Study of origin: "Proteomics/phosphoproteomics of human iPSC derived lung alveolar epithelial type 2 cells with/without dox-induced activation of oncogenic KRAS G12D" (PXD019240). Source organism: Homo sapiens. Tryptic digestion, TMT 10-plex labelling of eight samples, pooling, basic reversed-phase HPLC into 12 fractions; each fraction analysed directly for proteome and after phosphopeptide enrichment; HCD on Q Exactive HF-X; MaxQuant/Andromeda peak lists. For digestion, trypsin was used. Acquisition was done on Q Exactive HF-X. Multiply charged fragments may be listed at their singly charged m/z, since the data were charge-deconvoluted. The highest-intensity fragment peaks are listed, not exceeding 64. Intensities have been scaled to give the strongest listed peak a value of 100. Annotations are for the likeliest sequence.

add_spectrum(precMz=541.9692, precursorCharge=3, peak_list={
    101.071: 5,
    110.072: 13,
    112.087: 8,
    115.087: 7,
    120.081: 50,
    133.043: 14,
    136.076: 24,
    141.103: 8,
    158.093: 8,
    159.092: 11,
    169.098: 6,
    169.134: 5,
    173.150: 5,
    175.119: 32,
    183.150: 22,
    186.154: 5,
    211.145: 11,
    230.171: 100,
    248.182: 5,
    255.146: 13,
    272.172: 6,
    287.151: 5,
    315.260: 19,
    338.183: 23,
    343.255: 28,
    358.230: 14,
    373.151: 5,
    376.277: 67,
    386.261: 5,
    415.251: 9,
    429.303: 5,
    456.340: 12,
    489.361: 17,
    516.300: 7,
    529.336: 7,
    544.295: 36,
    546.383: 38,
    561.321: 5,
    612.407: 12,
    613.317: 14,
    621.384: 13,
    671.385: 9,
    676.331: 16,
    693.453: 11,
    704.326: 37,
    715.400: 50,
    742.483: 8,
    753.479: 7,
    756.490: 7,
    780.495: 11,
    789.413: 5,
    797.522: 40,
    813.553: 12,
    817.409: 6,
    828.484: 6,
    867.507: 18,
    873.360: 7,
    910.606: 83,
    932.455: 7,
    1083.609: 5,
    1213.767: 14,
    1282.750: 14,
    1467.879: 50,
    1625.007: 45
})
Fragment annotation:
  376.277 y1+ +K(+229.16)
  489.361 y2+ +I
  546.383 y3+ +G
  693.453 y4+ +F
  358.230 b1+ +(+229.16)-Q
  415.251 b2+ +G
  544.295 b3+ +E
  704.326 b4+ +C(+57.02)
  817.409 b5+ +L
  516.300 a3+
  676.331 a4+
  789.413 a5+
  101.071 imm. Q
  120.081 imm. F
  133.043 imm. C(cam)
  230.171 tag ion
ID: (+229.16)-QGEC(+57.02)LNFGIK(+229.16)
Conf.: very strong
Modified residues: a TMT 6/10/11-plex tag on the N-terminus, carbamidomethylation on C4 and a TMT 6/10/11-plex tag on K10
Calculated mass: 1622.8856 Da
Share of listed intensity explained: 37%
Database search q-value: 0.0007
From protein: Zinc finger CCCH domain-containing protein 11A (ZC3H11A, O75152)
Taxon: Homo sapiens
Neutral mass: 1622.886 Da